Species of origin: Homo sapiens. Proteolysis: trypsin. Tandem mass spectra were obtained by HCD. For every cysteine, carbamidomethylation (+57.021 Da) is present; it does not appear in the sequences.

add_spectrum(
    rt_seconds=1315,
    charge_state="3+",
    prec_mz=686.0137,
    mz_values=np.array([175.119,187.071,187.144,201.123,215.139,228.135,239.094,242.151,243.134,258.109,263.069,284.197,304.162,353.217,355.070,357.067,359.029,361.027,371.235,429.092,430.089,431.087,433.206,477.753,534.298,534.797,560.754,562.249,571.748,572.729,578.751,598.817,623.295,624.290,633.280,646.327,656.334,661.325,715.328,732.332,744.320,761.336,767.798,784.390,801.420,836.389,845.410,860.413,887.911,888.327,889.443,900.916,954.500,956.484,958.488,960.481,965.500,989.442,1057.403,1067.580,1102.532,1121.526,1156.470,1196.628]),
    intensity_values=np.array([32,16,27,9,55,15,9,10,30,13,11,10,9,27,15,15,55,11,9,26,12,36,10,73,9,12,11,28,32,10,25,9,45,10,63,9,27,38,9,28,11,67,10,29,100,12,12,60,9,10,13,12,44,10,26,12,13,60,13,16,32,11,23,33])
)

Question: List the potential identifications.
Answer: RQEIEQK[Acetyl]LEVQAEEER
Probability: 95%

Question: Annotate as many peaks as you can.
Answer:
175.12,y1+
304.16,y2+
433.21,y3+
477.75,b7++
534.30,b8++
562.25,y4+
598.82,b9++
633.28,y5+
656.33,b5+
744.32,y6-NH3+
761.34,y6+
784.39,b6+
860.41,y7+
954.50,b7+
989.44,y8+
1067.58,b8+
1102.53,y9+
1196.63,b9+

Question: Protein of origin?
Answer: Pinin (PNN, Q9H307), residues 170 to 185.